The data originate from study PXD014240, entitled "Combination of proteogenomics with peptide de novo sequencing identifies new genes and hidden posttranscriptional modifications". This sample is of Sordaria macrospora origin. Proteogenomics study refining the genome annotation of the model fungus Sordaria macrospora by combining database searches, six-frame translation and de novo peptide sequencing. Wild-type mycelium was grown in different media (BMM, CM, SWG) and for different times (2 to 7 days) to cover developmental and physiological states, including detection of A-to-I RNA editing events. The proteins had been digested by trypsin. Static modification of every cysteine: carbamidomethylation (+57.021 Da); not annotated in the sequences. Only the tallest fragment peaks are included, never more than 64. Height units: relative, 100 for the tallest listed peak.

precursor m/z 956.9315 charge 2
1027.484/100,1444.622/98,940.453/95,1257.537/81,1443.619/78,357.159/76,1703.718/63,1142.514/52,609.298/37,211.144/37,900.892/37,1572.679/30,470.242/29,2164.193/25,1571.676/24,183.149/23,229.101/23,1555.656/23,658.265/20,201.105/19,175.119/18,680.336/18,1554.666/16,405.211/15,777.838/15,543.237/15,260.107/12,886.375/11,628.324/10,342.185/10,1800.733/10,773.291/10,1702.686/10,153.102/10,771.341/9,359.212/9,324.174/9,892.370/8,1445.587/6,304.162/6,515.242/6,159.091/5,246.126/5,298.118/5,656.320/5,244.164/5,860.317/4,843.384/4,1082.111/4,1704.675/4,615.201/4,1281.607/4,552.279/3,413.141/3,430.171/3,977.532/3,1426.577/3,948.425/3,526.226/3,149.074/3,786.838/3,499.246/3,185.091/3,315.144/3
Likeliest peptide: IPMQWDDSPYAGFTER (high, 99%)
Molecular formula: C86H121N21O27S
Precursor mass error: +1.2 ppm
Explained intensity: 77%
Backbone bonds with an ion: 13 of 15
From protein: Alpha-glucosidase (SMACR_02134, A0A8S8ZR24)
Neutral mass: 1911.848 Da
Residues whose order the peaks leave open: I1-P2, P9-Y10
Ion assignments:
mz,ion
1027.48,y9
1444.62,y12 M+1
940.45,y8
1257.54,y11
1443.62,y12
357.16,int(PMQ)
1142.51,y10
609.30,y5
211.14,b2
1572.68,y13 M+1
470.24,b4
1571.68,y13
183.15,a2
229.10,int(PM)
658.27,int(PMQWD)
201.11,int(PM-CO)
175.12,y1
680.34,y6
405.21,y3
543.24,int(PMQW)
260.11,int(MQ)
886.38,b7
628.32,a5
342.19,b3
773.29,int(PMQWDD)
324.17,b3-H2O
304.16,y2
159.09,imm(W)
656.32,b5
552.28,y4
430.17,int(QWD)
1426.58,y12-NH3
948.43,p-NH3^2
185.09,int(SP)
315.14,int(QW)